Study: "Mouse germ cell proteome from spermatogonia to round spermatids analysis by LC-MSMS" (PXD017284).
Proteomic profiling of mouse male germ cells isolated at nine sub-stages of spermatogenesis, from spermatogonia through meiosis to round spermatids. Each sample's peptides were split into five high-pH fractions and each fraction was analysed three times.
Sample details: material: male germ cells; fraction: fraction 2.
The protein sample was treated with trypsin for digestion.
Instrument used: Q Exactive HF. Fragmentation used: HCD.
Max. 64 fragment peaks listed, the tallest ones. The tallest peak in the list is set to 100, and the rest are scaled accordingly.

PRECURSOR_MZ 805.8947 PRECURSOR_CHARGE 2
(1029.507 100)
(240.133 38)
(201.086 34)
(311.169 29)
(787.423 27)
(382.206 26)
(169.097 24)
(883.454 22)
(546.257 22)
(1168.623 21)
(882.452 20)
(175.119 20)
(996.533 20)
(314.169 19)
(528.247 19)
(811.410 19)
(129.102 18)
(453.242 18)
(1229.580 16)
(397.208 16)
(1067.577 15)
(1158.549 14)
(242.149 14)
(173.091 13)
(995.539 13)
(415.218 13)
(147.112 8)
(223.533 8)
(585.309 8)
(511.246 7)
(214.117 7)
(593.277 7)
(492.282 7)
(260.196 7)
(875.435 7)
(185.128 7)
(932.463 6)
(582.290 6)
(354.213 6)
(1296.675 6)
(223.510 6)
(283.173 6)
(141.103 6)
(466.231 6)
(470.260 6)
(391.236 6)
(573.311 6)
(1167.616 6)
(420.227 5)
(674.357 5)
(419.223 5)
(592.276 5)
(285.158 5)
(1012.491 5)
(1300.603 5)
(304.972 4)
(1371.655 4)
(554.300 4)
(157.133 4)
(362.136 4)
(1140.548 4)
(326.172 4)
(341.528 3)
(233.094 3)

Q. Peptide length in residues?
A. The peptide is 18 residues long.

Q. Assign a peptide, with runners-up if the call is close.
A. PAAAAAEPGPPASSFGGR, almost certain

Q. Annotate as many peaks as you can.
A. 141.10 a2, 169.10 b2, 173.09 internal-AE-CO, 175.12 y1, 201.09 internal-AE, 214.12 internal-AAA, 240.13 b3, 283.17 a4, 311.17 b4, 354.21 a5, 382.21 b5, 453.24 b6, 582.29 b7, 592.28 y6-H2O, 593.28 y6-NH3, 875.44 y9, 932.46 y10, 1012.49 y11-NH3, 1029.51 y11, 1140.55 y12-H2O, 1158.55 y12, 1229.58 y13, 1300.60 y14, 1371.66 y15

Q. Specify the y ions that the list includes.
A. y1, y9, y10, y11, y12, y13, y14 and y15.

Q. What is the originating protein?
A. Coiled-coil domain containing 71 like (Ccdc71l, E9Q4T4), residues 141 to 158.

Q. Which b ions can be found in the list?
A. b2, b3, b4, b5, b6 and b7.

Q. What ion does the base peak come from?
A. The annotation at m/z 1029.507 is y11, which stands for the last 11 residues (PGPPASSFGGR), charge 1+.